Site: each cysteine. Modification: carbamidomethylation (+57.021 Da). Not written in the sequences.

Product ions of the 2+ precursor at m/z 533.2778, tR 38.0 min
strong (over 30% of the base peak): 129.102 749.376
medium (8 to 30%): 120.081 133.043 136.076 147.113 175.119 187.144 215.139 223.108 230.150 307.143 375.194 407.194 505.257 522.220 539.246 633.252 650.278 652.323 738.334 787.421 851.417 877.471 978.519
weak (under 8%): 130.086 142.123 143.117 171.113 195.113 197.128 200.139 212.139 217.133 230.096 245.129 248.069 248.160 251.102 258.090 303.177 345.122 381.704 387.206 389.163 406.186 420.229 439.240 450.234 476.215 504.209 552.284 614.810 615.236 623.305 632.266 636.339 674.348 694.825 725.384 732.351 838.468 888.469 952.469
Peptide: LTIDVM(ox)ETK
Posterior probability: 0.90
Modifications: oxidation on M6; Precursor mass error: -1.2 ppm; Observed mass: 1064.541 Da; Order taken from the database: V5-E7
Peak assignments: 129.10 (y1-H2O), 187.14 (a2), 230.15 (y2-H2O), 738.33 (y6), 851.42 (y7), 215.14 (b2), 147.11 (y1), 787.42 (y7-CH4SO), 130.09 (y1-NH3), 952.47 (y8), 623.31 (y5), 197.13 (b2-H2O), 248.16 (y2), 888.47 (y8-CH4SO)

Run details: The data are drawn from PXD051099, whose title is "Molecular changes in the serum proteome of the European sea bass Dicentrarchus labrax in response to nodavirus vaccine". The sample analysed here came from Dicentrarchus labrax. Sample details: material: blood serum. Digestion protease: trypsin. Instrument | Orbitrap Exploris 480.